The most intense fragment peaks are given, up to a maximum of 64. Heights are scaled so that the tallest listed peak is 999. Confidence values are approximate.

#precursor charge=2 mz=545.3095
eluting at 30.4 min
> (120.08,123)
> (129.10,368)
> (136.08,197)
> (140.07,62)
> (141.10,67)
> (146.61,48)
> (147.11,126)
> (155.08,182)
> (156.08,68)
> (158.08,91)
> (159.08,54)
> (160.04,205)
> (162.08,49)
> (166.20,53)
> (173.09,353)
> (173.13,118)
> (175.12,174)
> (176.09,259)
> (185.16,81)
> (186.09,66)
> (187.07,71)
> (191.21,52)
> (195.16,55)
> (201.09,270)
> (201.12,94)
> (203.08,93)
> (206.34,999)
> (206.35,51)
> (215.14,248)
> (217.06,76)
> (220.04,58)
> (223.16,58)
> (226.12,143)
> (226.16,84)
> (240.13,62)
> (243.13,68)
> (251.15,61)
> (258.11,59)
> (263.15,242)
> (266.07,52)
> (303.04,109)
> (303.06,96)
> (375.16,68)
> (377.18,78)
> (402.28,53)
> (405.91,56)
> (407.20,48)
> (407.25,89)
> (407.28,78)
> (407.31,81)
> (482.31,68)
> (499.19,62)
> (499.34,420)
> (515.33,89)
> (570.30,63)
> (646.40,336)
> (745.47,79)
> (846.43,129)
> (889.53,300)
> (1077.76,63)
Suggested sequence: AEGSVFPKVR, probability 99%
Modifications: none
Elemental formula: C49H80N14O14
Theoretical neutral mass: 1088.5978 Da
Matched intensity: 28%
Backbone bonds with an ion: 7 of 9
Protein: Mucin-13 (MUC13, Q9H3R2)
Organism: Homo sapiens
Observed mass: 1088.604 Da
Specificity: one end was not made by the enzyme
Residues whose order the peaks leave open: A1-E2, K8-V9
Fragment matches: 175.12: y1, 402.28: y3, 499.34: y4, 646.40: y5, 745.47: y6, 889.53: y8, 201.09: b2, 258.11: b3, 482.31: y4-NH3, 173.09: a2, 120.08: Imm-F

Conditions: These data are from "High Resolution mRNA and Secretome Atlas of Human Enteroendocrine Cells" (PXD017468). Species: Homo sapiens. Conditions of this sample: material: organoid conditioned medium; treatment: forskolin; dose: 10 µM; time: 24 h secretion after 5 days differentiation; extract: 10 kDa filtrate, endogenous peptides. Proteolytic enzyme: trypsin. The spectra come from Q Exactive HF, and fragmentation was by HCD.